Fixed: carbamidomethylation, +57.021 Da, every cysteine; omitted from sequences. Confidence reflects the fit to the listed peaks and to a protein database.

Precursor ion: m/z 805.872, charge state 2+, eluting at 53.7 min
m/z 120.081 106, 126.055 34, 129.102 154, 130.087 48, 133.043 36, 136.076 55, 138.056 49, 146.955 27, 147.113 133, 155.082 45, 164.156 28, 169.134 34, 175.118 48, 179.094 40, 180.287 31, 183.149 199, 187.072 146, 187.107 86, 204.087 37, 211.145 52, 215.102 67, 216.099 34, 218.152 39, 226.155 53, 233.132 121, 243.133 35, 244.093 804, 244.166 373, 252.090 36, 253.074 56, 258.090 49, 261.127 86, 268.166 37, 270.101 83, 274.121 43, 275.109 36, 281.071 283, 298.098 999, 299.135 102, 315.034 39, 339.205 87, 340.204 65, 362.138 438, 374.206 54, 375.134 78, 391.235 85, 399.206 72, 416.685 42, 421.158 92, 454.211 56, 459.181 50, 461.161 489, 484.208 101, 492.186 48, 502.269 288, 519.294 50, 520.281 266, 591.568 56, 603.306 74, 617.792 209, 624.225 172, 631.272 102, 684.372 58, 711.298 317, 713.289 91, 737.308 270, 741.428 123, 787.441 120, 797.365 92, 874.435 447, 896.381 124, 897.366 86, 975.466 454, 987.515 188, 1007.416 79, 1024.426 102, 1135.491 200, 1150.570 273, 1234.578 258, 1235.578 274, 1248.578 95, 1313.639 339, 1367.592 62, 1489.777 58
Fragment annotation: 147.11 -> y1 +K, 244.17 -> y2 +P, 391.24 -> y3 +F, 519.29 -> y4 +Q, 874.44 -> y7 +PEE, 987.52 -> y8 +L, 1150.57 -> y9 +Y, 1313.64 -> y10 +Y, 298.10 -> b2 +CH, 461.16 -> b3 +Y, 624.23 -> b4 +Y, 737.31 -> b5 +L, 129.10 -> y1-H2O, 130.09 -> y1-NH3, 226.16 -> y2-H2O, 374.21 -> y3-NH3, 502.27 -> y4-NH3, 133.04 -> a1, 270.10 -> a2, 797.37 -> prec-NH3^2, 484.21 -> internal-PEEQ, 631.27 -> internal-PEEQF, 120.08 -> imm(F), 136.08 -> imm(Y)
Candidate: CHYYLPEEQFPK
Estimated confidence: 0.99
Competing matches: none found
Chemical formula: C75H103N17O21S | Calculated mass: 1609.7235 Da | Matched intensity: 42% | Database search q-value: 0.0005 | Source protein: Sodium/potassium-transporting ATPase subunit alpha-3 (Atp1a3, Q6PIC6) | Location: 546-557 | Organism: Mus musculus | Neutral mass: 1609.729 Da

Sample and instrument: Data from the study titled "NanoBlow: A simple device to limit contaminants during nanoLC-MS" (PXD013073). Organism: Mus musculus. Recorded for this sample: material: brain tryptic digest; dose: 100 ng peptide injected. Protease: trypsin. Acquired on Q Exactive with HCD.